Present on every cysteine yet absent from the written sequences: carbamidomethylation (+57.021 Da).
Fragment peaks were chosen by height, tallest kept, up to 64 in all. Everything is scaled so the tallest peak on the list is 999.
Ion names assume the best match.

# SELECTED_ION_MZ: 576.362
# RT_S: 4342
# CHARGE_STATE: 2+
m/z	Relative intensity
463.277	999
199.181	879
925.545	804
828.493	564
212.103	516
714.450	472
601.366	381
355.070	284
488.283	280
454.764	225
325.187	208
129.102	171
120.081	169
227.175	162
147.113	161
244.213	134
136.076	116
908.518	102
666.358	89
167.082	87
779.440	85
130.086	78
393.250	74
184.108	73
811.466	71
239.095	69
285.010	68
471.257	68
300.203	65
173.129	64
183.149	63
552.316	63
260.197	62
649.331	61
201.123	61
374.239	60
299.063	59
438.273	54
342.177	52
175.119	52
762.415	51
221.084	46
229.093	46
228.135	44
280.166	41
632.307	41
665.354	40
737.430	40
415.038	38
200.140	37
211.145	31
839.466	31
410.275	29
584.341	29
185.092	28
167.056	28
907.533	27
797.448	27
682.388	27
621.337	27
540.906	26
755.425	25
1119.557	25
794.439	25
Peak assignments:
| m/z | ion |
|---|---|
| 147.11 | y1 +K |
| 260.20 | y2 +L |
| 374.24 | y3 +N |
| 488.28 | y4 +N |
| 601.37 | y5 +L |
| 714.45 | y6 +L |
| 828.49 | y7 +N |
| 925.55 | y8 +P |
| 463.28 | y8^2+ |
| 227.18 | b2 +LI |
| 438.27 | b4 +PN |
| 129.10 | y1-H2O |
| 130.09 | y1-NH3 |
| 471.26 | y4-NH3 |
| 584.34 | y5-NH3 |
| 811.47 | y7-NH3 |
| 908.52 | y8-NH3 |
| 454.76 | y8-NH3^2+ |
| 199.18 | a2 |
| 410.28 | a4 |
| 183.15 | internal IP-CO |
| 184.11 | internal PN-CO |
| 200.14 | internal NL-CO |
| 211.15 | internal IP |
| 212.10 | internal PN |
| 228.14 | internal NL |
| 229.09 | internal NN |
| 325.19 | internal IPN |
| 342.18 | internal LNN |
| 552.32 | internal PNLLN |
| 666.36 | internal PNLLNN |
ID: LIPNLLNNLK (very strong)
Mods: none
Molecular formula: C53H94N14O14
Calculated monoisotopic mass: 1150.7074 Da
Explained intensity: 77%
Cleavages seen: 8 of 9
Protein match: AP-1 complex subunit gamma (EHI_196890, C4LVA7)
Position in protein: 212-221
Taxon: Entamoeba histolytica
Measured neutral mass: 1150.709 Da
Residues the ladder does not order: none

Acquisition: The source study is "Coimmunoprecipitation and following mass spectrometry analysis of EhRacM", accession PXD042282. The sample was obtained from Entamoeba histolytica HM-1:IMSS. Recorded for this sample: strain: HM-1:IMSS; material: trophozoites; genotype: HA-EhRacM overexpression; treatment: DSP crosslinking; medium: BIS medium; extract: anti-HA co-immunoprecipitation eluate. The protease used was trypsin. Source instrument: Orbitrap Fusion Lumos.